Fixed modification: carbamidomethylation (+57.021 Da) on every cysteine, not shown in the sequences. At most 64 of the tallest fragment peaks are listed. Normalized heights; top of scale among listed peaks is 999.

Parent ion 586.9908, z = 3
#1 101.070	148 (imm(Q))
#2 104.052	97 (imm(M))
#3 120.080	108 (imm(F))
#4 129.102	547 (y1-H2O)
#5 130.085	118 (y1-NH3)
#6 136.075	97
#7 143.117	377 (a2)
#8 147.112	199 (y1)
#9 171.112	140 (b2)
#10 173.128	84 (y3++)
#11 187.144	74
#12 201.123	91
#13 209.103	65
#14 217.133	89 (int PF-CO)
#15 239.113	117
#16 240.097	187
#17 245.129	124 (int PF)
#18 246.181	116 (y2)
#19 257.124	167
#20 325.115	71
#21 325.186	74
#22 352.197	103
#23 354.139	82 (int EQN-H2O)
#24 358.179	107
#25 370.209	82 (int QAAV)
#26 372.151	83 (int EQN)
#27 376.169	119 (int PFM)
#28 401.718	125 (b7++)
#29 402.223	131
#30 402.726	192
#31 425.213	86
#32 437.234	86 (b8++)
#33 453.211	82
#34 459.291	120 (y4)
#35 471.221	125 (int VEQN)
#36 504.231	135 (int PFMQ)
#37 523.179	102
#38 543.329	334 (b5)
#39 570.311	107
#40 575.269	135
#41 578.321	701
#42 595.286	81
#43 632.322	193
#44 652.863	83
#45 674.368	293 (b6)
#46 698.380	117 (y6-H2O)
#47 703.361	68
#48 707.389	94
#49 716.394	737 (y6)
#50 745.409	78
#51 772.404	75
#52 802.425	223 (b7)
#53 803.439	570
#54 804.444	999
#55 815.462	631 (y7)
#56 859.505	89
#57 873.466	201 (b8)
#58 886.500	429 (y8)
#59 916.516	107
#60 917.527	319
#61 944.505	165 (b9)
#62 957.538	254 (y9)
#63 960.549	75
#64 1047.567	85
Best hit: GLKPFMQAAVEQNVVK, probability 99%
Mass error: +0.4 ppm; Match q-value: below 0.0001; Order not shown by the fragments: G1-L2, K3-F5, E11-Q12

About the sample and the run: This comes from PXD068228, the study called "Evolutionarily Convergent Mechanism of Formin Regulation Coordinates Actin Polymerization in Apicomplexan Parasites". Organism(s): Toxoplasma gondii ME49. Sample details: strain: ME49; extract: in-gel tryptic digest. Proteins were digested with trypsin. Run on Orbitrap Eclipse.